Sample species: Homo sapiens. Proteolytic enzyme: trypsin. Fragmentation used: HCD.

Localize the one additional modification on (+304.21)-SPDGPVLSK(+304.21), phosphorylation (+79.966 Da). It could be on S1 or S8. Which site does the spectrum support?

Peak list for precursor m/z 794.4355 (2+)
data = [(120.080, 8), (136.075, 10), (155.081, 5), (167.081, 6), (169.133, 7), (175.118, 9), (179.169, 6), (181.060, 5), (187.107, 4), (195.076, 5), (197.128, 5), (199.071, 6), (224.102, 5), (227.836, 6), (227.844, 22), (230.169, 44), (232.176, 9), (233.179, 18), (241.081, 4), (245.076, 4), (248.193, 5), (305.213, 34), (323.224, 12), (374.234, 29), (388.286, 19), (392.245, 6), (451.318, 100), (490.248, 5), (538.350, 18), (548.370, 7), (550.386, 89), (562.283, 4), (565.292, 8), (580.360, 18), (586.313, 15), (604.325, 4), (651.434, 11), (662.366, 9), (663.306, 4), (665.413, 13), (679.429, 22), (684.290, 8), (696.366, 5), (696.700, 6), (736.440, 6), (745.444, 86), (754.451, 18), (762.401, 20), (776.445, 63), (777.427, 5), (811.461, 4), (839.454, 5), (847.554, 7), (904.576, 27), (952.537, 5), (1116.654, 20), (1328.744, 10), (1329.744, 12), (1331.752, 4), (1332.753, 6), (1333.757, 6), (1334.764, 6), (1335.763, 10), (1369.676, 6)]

Site = S1; peptide = (+304.21)-S(+79.97)PDGPVLSK(+304.21). Modification at S1 explains y2 at 538.350, y6 at 904.576 and y8 at 1116.654; modification at S8 does not.

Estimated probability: 0.99
Matched peaks:
305.213  tag ion
451.318  y1
538.350  y2
586.313  b3-H3PO4
651.434  y3
684.290  b3
745.444  parent-H3PO4²⁺
839.454  b6-H3PO4
847.554  y5
904.576  y6
952.537  b7-H3PO4
1116.654  y8